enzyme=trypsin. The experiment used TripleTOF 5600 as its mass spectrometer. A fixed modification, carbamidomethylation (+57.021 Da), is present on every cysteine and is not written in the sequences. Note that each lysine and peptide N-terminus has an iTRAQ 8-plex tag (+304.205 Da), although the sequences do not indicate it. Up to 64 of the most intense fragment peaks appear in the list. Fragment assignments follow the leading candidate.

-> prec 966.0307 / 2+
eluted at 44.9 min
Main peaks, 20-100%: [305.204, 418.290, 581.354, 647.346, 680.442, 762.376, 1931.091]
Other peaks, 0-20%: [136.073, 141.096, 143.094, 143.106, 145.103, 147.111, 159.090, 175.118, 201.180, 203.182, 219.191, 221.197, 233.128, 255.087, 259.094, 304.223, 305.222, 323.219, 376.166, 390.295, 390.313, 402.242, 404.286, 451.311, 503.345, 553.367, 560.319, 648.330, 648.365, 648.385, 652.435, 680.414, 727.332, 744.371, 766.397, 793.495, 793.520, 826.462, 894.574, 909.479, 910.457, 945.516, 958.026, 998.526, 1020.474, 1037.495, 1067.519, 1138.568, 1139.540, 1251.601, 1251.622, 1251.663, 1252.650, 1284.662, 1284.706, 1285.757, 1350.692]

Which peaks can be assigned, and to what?
175.118 [y(1) +R], 402.242 [y(3) +LN], 560.319 [y(5) +AS], 647.346 [y(6) +S], 762.376 [y(7) +N[+0.9840]], 1037.495 [y(9) +QF], 1138.568 [y(10) +T], 1251.622 [y(11) +L], 1350.692 [y(12) +V], 418.290 [b(1) +I], 581.354 [b(2) +Y], 680.414 [b(3) +V], 793.520 [b(4) +L], 894.574 [b(5) +T], 1284.706 [b(8) +QFN[+0.9840]], 744.371 [y(7)-H2O], 1020.474 [y(9)-NH3], 390.295 [a(1)], 553.367 [a(2)], 652.435 [a(3)], 136.073 [immonium Y]

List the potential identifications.
#1 IYVLTQFN[+0.9840]SASLNR (0.99)

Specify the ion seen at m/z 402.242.
m/z 402.242 is y(3): the last 3 residues (LNR), charge 1+.

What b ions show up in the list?
b1, b2, b3, b4, b5 and b8.

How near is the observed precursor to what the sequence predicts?
m/z (calc) = 966.0306; error = +0.1 ppm.

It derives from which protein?
Glucose-1-phosphate adenylyltransferase (Ahy_B07g088868, A0A444YFQ5), residues 140 to 153 (shared; other genes: 1).